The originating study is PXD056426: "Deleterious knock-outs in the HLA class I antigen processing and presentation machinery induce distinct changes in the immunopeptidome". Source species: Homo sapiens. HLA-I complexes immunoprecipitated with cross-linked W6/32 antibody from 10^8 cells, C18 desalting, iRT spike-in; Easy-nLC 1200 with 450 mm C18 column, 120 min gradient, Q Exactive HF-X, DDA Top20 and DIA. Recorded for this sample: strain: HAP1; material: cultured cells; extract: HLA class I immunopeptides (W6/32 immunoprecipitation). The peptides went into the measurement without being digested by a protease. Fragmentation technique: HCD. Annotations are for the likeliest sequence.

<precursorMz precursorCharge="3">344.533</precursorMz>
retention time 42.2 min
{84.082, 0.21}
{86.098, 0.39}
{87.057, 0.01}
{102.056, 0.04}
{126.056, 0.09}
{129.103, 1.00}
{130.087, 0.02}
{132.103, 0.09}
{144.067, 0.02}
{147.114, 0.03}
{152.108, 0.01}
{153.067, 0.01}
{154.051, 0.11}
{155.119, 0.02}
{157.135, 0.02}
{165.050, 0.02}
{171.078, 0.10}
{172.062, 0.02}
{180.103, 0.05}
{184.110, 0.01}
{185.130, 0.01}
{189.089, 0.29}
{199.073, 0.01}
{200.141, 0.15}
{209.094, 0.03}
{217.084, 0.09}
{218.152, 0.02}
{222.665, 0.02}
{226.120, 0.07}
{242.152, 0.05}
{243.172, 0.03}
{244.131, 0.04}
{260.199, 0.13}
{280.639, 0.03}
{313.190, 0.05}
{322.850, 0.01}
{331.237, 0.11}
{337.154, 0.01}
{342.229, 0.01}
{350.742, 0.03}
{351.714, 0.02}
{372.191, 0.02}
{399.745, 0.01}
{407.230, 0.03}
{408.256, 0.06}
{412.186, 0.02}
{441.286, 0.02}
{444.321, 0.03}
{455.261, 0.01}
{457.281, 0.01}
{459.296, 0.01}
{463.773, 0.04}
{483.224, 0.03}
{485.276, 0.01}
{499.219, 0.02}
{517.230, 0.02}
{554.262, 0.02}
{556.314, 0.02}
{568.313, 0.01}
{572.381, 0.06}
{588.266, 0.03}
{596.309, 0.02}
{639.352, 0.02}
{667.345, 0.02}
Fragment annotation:
132.10,y1+
260.20,y2+
331.24,y3+
444.32,y4+
222.67,y4++
572.38,y6+
350.74,y7++
408.26,y8++
217.08,b2+
517.23,b5+
588.27,b6+
243.17,y2-NH3+
342.23,y7-NH3++
399.75,y8-NH3++
463.77,y9-H2O++
199.07,b2-H2O+
499.22,b5-H2O+
189.09,a2+
242.15,int. GAL
313.19,int. GALA
372.19,int. DKGA
84.08,K-NH3 immonium
86.10,L/I immonium
102.06,E immonium
Top candidate: SEDKGALAKL (firm)
Chemical formula: C44H78N12O16 | Theoretical neutral mass: 1030.5659 Da | Share of listed intensity explained: 45% | Cleavages seen: 8 of 9 | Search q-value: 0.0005 | Measured neutral mass: 1030.577 Da | Order not fixed by the main ion series: S1-E2